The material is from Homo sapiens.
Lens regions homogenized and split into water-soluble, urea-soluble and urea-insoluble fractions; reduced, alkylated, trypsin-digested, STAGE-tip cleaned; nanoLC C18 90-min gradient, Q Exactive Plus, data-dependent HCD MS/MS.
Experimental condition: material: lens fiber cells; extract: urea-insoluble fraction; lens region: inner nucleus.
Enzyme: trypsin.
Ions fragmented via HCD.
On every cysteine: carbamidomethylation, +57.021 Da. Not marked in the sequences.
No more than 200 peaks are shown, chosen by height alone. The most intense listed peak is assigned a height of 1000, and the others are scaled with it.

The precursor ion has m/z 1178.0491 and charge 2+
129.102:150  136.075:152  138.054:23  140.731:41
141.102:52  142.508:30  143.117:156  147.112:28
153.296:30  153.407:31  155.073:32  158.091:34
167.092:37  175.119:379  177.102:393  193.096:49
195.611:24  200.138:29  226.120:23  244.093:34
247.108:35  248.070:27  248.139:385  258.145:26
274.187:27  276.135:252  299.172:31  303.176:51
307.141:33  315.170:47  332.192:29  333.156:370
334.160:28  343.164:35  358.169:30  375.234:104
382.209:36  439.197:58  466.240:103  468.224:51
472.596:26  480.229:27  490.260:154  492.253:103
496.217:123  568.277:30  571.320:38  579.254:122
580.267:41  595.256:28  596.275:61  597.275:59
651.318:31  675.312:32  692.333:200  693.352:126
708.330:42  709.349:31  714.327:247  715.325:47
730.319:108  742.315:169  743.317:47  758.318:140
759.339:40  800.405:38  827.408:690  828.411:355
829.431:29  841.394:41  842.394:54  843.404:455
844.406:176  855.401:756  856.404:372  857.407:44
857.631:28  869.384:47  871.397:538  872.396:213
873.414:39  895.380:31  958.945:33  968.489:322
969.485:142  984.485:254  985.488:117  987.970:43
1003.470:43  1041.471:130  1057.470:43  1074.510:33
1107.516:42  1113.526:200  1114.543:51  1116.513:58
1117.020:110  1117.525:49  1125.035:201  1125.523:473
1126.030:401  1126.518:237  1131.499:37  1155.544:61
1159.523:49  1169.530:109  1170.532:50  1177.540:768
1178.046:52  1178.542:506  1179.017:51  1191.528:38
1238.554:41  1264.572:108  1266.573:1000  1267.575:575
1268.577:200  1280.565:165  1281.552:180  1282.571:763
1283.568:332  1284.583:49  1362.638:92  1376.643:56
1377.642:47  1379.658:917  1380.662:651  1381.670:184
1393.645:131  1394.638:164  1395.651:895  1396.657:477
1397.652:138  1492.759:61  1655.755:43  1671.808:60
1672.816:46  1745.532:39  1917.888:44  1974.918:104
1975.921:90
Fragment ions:
1266.573 y10
1379.658 y11
855.401 y6
1380.662 y11 13C
1267.575 y10 13C
175.119 y1
856.404 y6 13C
333.156 b3
276.135 FAG internal
1268.577 y10 13C2
692.333 y5
1381.670 y11 13C2
136.075 imm Y
1041.471 y8
1169.530 y9
466.240 y3
1362.638 y11-NH3
1492.759 y12
439.197 FAGY internal
1178.046 p²⁺
303.176 y2
1170.532 y9 13C
857.407 y6 13C2
1003.470 y16-NH3²⁺
158.091 y1-NH3
675.312 y5-NH3
334.160 b3 13C
Peptide call: NFAGYM[+15.9949]YILPQGEYPEYQR
Assignment confidence: fairly confident
Molecular formula: C109H151N25O32S; Calculated monoisotopic mass: 2354.0678 Da; Precursor error: +6.7 ppm; Observed mass: 2354.084 Da; Specificity: one end was not made by the enzyme; Stretches of unproven order: N1-A3, G4-Y7, G12-E13, P15-E16